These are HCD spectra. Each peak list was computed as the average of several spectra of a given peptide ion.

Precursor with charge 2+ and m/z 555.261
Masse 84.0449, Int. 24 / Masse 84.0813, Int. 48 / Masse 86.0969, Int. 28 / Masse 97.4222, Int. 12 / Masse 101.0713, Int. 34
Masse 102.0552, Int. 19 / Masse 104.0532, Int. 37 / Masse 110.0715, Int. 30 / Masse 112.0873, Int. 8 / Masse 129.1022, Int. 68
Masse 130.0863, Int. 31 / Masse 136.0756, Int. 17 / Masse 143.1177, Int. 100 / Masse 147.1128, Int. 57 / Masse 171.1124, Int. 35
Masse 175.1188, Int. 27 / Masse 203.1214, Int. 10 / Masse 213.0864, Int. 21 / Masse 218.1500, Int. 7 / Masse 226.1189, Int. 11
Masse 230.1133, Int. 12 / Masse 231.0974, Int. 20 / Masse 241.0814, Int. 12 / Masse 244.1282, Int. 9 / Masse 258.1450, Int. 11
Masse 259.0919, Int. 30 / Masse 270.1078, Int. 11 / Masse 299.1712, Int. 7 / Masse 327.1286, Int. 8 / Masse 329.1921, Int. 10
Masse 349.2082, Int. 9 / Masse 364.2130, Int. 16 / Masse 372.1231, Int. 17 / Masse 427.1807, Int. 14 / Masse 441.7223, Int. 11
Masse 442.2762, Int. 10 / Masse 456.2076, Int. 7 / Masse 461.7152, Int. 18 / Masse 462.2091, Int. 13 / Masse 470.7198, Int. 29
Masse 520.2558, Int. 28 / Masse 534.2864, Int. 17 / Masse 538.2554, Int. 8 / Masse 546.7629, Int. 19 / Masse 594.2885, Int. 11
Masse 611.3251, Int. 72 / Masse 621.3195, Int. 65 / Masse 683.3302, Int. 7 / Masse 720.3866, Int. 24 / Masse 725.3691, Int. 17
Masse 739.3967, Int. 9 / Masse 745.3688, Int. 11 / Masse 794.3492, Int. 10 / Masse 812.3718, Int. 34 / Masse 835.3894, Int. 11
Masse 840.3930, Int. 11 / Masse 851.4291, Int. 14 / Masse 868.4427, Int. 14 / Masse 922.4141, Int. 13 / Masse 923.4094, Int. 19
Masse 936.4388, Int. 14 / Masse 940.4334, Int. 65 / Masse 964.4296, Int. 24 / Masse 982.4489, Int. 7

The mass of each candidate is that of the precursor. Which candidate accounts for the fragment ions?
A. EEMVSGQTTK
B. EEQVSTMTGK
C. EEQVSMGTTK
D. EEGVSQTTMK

Answer: A (EEMVSGQTTK).

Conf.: 0.99
Matched peaks: 147.1128 -> y1; 349.2082 -> y3; 534.2864 -> y5; 621.3195 -> y6; 720.3866 -> y7; 851.4291 -> y8; 259.0919 -> b2; 129.1022 -> y1-H2O; 130.0863 -> y1-NH3; 241.0814 -> b2-H2O; 372.1231 -> b3-H2O; 102.0552 -> a1; 231.0974 -> a2; 226.1189 -> internal VSG-H2O; 244.1282 -> internal VSG; 84.0449 -> E-H2O immonium; 84.0813 -> K-NH3 immonium; 101.0713 -> Q immonium; 104.0532 -> M immonium